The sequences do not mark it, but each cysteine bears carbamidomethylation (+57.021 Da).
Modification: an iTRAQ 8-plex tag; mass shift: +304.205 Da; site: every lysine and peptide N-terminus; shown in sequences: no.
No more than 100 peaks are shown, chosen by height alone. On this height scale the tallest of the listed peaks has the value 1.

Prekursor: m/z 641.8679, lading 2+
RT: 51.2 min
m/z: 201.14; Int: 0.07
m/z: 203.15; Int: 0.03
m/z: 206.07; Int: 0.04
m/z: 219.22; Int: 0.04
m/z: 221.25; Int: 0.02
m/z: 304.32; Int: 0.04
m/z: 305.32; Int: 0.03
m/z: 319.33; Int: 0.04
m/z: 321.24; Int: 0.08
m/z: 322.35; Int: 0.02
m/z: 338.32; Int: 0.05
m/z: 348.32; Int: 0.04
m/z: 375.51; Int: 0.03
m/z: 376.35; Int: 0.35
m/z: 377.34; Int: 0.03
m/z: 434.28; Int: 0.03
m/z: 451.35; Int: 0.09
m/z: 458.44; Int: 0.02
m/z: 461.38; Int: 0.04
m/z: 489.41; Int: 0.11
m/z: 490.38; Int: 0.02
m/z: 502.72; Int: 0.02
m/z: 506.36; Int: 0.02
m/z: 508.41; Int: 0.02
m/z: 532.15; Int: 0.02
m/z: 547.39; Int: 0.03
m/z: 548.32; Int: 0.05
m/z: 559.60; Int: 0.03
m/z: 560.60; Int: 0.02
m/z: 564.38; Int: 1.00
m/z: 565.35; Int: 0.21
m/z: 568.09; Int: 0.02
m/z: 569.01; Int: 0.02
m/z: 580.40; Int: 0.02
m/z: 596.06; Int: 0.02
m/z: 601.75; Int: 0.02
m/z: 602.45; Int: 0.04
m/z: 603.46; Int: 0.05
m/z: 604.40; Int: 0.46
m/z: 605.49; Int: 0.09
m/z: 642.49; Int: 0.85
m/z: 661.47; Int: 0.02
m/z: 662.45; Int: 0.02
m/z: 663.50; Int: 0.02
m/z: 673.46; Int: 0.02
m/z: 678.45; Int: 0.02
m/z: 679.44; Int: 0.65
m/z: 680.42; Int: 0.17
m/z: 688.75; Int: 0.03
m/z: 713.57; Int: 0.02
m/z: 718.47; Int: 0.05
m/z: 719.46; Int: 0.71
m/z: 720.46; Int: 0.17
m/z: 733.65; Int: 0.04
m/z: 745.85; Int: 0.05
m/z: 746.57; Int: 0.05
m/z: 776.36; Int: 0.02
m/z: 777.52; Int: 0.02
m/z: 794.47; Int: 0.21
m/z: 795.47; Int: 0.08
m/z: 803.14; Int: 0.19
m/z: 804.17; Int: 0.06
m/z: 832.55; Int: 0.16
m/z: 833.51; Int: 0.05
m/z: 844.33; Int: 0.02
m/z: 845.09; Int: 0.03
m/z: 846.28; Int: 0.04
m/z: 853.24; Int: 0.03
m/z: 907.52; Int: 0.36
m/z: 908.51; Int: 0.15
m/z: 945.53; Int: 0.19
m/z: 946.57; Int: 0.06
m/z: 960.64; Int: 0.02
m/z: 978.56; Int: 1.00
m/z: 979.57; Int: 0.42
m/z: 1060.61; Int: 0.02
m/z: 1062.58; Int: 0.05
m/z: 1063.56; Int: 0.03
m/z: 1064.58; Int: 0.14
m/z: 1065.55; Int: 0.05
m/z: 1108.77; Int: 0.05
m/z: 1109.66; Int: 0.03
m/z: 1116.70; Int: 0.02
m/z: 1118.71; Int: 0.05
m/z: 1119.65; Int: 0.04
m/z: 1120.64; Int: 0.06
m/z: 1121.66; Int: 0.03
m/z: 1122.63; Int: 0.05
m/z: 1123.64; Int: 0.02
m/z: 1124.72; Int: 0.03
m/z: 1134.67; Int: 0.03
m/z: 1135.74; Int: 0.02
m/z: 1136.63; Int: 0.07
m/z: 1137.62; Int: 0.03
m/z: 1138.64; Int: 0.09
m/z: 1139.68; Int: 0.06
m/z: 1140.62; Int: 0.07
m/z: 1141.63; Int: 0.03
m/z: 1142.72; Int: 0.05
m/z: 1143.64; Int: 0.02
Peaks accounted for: 338.32 -> y(2), 451.35 -> y(3), 564.38 -> y(4), 679.44 -> y(5), 794.47 -> y(6), 907.52 -> y(7), 376.35 -> b(1), 489.41 -> b(2), 604.40 -> b(3), 719.46 -> b(4), 832.55 -> b(5), 945.53 -> b(6), 1108.77 -> b(7), 321.24 -> y(2)-NH3, 434.28 -> y(3)-NH3, 547.39 -> y(4)-NH3, 661.47 -> y(5)-H2O, 662.45 -> y(5)-NH3, 776.36 -> y(6)-H2O, 348.32 -> a(1), 461.38 -> a(2), 377.34 -> b(1) 13C, 490.38 -> b(2) 13C, 565.35 -> y(4) 13C, 605.49 -> b(3) 13C, 680.42 -> y(5) 13C, 720.46 -> b(4) 13C, 795.47 -> y(6) 13C, 833.51 -> b(5) 13C, 908.51 -> y(7) 13C, 946.57 -> b(6) 13C, 1109.66 -> b(7) 13C
Candidates, best first:
1. ALDDIIYR - almost certain, 99%
Modifications: only the fixed ones | Calculated monoisotopic mass: 1281.7236 Da | Intensity explained: 55% | Source protein: Hyccin PI4KA lipid kinase complex subunit 1 (Hycc1, A0ABK0M1U5) | Stretches of unproven order: none

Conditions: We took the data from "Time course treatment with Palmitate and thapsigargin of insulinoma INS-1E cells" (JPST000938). Species: Rattus rattus. Sample conditions: material: INS-1E insulinoma cells; strain: INS-1E. The enzyme used for digestion was trypsin. Tandem mass spectra were obtained on LTQ Orbitrap Velos by means of CID fragmentation. MS2 resolution: low (0.5 m/z tolerance).